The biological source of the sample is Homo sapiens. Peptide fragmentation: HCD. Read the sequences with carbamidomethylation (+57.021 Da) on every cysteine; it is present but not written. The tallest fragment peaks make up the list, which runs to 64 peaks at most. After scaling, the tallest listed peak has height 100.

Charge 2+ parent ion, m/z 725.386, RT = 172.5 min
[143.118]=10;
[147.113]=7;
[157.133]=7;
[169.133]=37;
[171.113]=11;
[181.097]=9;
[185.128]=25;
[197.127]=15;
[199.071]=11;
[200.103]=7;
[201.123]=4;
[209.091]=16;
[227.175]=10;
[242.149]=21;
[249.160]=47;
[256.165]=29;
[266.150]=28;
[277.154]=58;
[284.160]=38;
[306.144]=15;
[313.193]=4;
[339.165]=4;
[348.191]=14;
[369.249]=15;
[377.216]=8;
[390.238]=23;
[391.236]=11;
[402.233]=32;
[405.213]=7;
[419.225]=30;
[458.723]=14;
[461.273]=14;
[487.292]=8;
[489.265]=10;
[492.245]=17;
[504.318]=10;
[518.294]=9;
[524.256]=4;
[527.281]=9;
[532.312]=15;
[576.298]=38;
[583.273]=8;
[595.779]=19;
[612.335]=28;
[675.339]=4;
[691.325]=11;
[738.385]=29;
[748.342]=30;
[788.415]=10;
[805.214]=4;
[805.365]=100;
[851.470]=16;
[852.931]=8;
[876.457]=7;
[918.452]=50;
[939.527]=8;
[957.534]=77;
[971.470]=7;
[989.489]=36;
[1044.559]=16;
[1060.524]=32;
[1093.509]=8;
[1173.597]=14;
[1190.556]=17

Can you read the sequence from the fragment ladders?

With m/z 725.386 and charge 2+, the precursor has a neutral mass of 1448.757 Da.

Here is the y series, read from the C-terminus and starting from water plus a proton (19.018):
y1 147.113: +128.095 = K
y(n) 402.233: +255.120 = an unresolved gap
y(n) 489.265: +87.032 = S
y(n) 576.298: +87.033 = S
y(n) 691.325: +115.027 = tentatively D
y(n) 748.342: +57.017 = G
y(n) 805.365: +57.023 = G
y(n) 918.452: +113.087 = L/I
y(n) 989.489: +71.037 = A
y(n) 1060.524: +71.035 = A
Mass difference, last y ion to MH+: 389.24 = an unresolved gap

For the b series, read from the N-terminus and start from a proton (1.007):
b2 277.154: +276.147 = a gap, perhaps L/I + Y
b3 390.238: +113.084 = L/I
b4 461.273: +71.035 = A
b5 532.312: +71.039 = A

These singly charged ions give only part of the sequence: [276.147]LAALGG[115.027]SS[255.120]K. Leu and Ile weigh the same, so both are written L.

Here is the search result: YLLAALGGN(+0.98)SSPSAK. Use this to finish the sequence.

YL accounts for the 276.147 gap (calc. 276.147).
N(+0.98) accounts for the 115.027 gap (calc. 115.027).
PSA accounts for the 255.120 gap (calc. 255.122).
Peptide mass: 1448.751 Da (calculated).

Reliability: 99%
Fragment assignments: [(143.118, "internal-LG-CO"), (147.113, "y1"), (157.133, "internal-LA-CO"), (171.113, "internal-LG"), (185.128, "internal-LA"), (201.123, "y2-NH3"), (227.175, "internal-LL"), (242.149, "internal-ALG"), (249.160, "a2"), (256.165, "internal-LAA"), (277.154, "b2"), (369.249, "internal-LLAA"), (390.238, "b3"), (402.233, "y4"), (461.273, "b4"), (489.265, "y5"), (504.318, "a5"), (532.312, "b5"), (576.298, "y6"), (691.325, "y7"), (748.342, "y8"), (805.365, "y9"), (918.452, "y10"), (971.470, "y11-H2O"), (989.489, "y11"), (1060.524, "y12")]